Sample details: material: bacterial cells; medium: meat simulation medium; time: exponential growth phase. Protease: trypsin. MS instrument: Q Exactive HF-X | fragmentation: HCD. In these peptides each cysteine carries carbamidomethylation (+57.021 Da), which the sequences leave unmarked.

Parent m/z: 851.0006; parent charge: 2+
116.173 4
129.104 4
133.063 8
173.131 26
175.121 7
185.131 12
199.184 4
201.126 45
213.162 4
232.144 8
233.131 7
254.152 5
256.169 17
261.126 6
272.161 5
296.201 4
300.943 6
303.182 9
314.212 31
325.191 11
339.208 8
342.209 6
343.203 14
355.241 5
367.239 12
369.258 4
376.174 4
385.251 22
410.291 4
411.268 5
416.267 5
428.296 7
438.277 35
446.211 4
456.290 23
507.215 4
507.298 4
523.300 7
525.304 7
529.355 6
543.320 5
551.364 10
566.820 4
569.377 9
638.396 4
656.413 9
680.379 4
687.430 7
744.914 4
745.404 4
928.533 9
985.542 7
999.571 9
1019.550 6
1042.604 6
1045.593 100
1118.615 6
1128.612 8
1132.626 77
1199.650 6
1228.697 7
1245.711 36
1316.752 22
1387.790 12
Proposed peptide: TVLAALSPNFGTLLAGR, near certain
Modified residues: none
Chemical formula: C77H129N21O22
Calculated monoisotopic mass: 1699.9621 Da
Error: +14.4 ppm
Cleavages seen: 12 of 16
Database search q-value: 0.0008
Species: Brochothrix thermosphacta
Residues the ladder does not order: T1-V2, P8-F10, G11-T12
Assigned peaks: y(1) at 175.121, y(2) at 232.144, y(3) at 303.182, y(4) at 416.267, y(5) at 529.355, y(7) at 687.430, y(10) at 1045.593, y(10) 2+ at 523.300, y(11) at 1132.626, y(11) 2+ at 566.820, y(12) at 1245.711, y(13) at 1316.752, y(14) at 1387.790, b(2) at 201.126, b(3) at 314.212, b(4) at 385.251, b(5) at 456.290, b(6) at 569.377, b(7) at 656.413, y(12)-NH3 at 1228.697, b(3)-H2O at 296.201, b(4)-H2O at 367.239, b(5)-H2O at 438.277, b(6)-H2O at 551.364, b(7)-H2O at 638.396, a(2) at 173.131, a(5) at 428.296, int(LA) at 185.131, int(VL) at 213.162, int(LAA) at 256.169, int(AALS) at 343.203, int(VLAA) at 355.241, int(LAAL) at 369.258, int(SPNF) at 446.211